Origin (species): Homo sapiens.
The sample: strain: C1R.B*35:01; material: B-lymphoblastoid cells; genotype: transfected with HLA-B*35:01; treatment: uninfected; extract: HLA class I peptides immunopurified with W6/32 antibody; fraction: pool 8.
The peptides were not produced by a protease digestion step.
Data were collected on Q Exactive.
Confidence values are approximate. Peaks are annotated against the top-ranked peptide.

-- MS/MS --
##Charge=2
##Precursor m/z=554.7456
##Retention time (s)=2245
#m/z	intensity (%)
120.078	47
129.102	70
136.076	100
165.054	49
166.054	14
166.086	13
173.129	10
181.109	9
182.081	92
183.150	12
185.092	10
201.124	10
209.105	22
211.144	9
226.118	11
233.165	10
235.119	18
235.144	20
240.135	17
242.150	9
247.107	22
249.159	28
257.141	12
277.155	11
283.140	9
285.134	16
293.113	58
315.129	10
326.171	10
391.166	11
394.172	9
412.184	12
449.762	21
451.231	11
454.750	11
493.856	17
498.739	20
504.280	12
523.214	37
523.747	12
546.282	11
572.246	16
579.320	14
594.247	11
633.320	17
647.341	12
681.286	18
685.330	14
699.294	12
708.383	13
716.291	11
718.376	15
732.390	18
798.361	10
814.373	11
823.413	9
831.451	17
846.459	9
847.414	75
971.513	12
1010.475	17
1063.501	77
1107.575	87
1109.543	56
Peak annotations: 182.08 is y1, 412.18 is b4, 699.29 is b7, 798.36 is b8, 293.11 is y2-H2O, 394.17 is b4-H2O, 523.21 is b5-H2O, 594.25 is b6-H2O, 681.29 is b7-H2O, 283.14 is internal-PAN, 315.13 is internal-ANE, 136.08 is immonium Y
Call: EPANEASVEY
Posterior probability: 0.90
Mods: none
Precursor error: +4.2 ppm
Explained intensity: 26%
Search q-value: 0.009
Protein: E3 ubiquitin-protein ligase RNF213 (RNF213, Q63HN8)
Residues: 4216-4225
Protein's organism: Homo sapiens